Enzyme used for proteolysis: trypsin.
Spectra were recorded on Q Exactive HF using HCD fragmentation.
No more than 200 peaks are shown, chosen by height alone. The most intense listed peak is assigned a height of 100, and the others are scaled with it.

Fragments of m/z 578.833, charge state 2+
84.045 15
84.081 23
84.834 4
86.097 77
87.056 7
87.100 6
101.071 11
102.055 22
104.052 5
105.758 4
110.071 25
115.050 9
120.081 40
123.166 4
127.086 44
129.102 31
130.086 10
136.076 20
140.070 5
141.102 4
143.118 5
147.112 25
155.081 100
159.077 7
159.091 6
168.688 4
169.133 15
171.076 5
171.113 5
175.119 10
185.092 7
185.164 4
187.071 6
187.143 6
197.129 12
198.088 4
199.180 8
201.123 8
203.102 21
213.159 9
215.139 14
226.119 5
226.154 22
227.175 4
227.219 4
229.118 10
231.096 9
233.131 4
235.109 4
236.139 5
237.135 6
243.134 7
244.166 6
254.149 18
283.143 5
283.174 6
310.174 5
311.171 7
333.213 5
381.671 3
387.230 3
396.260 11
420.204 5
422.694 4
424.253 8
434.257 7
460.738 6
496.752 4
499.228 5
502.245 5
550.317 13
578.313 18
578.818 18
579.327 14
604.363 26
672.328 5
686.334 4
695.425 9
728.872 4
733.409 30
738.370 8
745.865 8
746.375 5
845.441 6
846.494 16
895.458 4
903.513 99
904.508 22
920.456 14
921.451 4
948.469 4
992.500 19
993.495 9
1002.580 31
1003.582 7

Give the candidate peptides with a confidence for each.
{"GPVGLEGLTSVK": 0.99}

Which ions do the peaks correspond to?
mz,ion
84.045,immonium E-18
84.081,immonium K-17
86.097,immonium L/I
87.100,immonium L/I isotope
102.055,immonium E
127.086,a2
129.102,y1-18
130.086,y1-17
143.118,internal-GL-28
147.112,y1
155.081,b2
159.077,internal-EG-28
169.133,internal-PV-28
171.113,internal-GL
187.071,internal-EG
187.143,internal-LT-28
197.129,internal-PV
215.139,internal-LT
226.154,a3
236.139,b3-18
243.134,internal-LE
254.149,b3
283.174,a4
311.171,b4
333.213,y3
396.260,a5
424.253,b5
434.257,y4
550.317,y11^2
604.363,y6
733.409,y7
846.494,y8
903.513,y9
1002.580,y10
1003.582,y10 isotope

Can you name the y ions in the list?
y1, y3, y4, y6, y7, y8, y9, y10 and y11.

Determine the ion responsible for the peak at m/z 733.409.
mz=733.409; ion=y7; description=the last 7 residues (EGLTSVK), charge 1+